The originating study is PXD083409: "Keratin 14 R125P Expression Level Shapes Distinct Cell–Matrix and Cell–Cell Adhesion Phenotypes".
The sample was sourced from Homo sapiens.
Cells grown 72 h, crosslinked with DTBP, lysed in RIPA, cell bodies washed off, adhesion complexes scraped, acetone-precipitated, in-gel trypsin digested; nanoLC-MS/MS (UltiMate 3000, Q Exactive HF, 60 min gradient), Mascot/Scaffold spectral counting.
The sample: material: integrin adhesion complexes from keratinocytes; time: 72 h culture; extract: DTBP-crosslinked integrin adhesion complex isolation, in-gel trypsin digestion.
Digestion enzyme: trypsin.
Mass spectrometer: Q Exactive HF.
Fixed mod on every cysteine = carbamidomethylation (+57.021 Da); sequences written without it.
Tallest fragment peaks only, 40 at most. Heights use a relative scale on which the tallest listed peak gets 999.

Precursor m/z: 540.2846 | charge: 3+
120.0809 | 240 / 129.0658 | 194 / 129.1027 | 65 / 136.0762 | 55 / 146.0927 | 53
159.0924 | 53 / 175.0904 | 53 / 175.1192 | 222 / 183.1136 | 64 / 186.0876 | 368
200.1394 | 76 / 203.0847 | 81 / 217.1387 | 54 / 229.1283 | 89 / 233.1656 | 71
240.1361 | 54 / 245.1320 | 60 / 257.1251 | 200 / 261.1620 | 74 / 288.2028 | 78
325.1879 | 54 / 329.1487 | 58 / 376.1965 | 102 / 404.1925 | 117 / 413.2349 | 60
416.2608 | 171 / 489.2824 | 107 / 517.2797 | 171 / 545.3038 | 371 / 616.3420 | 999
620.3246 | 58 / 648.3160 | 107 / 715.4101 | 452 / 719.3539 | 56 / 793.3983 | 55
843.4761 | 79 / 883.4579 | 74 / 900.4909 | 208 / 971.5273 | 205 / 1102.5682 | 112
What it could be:
1. AGGAFLMAGQVAEQLR (99%)
Precursor error: +1.4 ppm
Explained intensity: 91%
Cleavages seen: 14 of 15
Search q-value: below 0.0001
From protein: Laminin subunit beta-3 (LAMB3, Q13751)
Residues: 825-840
Order not fixed by the main ion series: A1-G2
Peak assignments: 120.0809 = imm(F) | 129.0658 = b2 | 175.0904 = internal MA-CO | 175.1192 = y1 | 186.0876 = b3 | 203.0847 = internal MA | 217.1387 = internal LM-CO | 229.1283 = a4 | 233.1656 = internal FL-CO | 245.1320 = internal LM | 257.1251 = b4 | 261.1620 = internal FL | 288.2028 = y2 | 329.1487 = internal AEQ | 376.1965 = a5 | 404.1925 = b5 | 413.2349 = y7-H2O 2+ | 416.2608 = y3 | 489.2824 = a6 | 517.2797 = b6 | 545.3038 = y4 | 616.3420 = y5 | 620.3246 = a7 | 648.3160 = b7 | 715.4101 = y6 | 719.3539 = b8 | 843.4761 = y7 | 883.4579 = y8-NH3 | 900.4909 = y8 | 971.5273 = y9 | 1102.5682 = y10